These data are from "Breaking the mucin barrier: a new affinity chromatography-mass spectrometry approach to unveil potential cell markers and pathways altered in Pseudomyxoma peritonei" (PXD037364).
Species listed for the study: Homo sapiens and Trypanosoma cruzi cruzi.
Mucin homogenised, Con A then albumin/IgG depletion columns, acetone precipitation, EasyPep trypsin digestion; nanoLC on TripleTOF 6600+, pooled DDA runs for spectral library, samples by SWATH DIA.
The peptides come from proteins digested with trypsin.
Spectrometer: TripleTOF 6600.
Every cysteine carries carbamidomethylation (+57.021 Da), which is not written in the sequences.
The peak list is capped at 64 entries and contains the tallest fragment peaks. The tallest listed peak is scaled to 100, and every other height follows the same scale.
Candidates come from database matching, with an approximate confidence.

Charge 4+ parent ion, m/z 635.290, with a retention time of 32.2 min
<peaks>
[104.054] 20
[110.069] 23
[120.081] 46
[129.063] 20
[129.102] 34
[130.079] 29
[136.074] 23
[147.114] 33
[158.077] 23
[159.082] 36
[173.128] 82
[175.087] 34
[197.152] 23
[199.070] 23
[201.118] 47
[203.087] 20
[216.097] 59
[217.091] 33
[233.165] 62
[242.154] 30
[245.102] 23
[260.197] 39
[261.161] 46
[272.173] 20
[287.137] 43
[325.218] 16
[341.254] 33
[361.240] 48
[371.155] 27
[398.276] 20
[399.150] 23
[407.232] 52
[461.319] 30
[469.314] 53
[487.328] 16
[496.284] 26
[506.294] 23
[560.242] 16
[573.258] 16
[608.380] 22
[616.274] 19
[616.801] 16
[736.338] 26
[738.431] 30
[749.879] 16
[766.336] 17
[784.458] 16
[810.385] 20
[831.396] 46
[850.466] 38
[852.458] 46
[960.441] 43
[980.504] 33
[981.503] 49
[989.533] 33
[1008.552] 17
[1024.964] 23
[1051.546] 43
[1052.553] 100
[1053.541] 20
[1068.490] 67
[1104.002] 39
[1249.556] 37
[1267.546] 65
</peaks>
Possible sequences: {"SLMASEEEYSTKEDKYEEEIK": 0.90}
Mods: none
Formula: C108H168N24O44S
Calculated mass: 2537.1367 Da
Share of listed intensity explained: 24%
Backbone bonds with an ion: 9 of 20
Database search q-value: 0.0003
Precursor neutral mass: 2537.131 Da
Order not shown by the fragments: S1-M3, S10-K15, Y16-E19
Annotation:
m/z 104.054: imm(M)
m/z 129.102: y1-H2O+
m/z 136.074: imm(Y)
m/z 147.114: y1+
m/z 173.128: a2+
m/z 260.197: y2+
m/z 736.338: y18+++
m/z 749.879: y12++
m/z 810.385: y6+
m/z 831.396: y13++
m/z 960.441: y15++
m/z 1024.964: y16++
m/z 1068.490: y17++
m/z 1104.002: y18++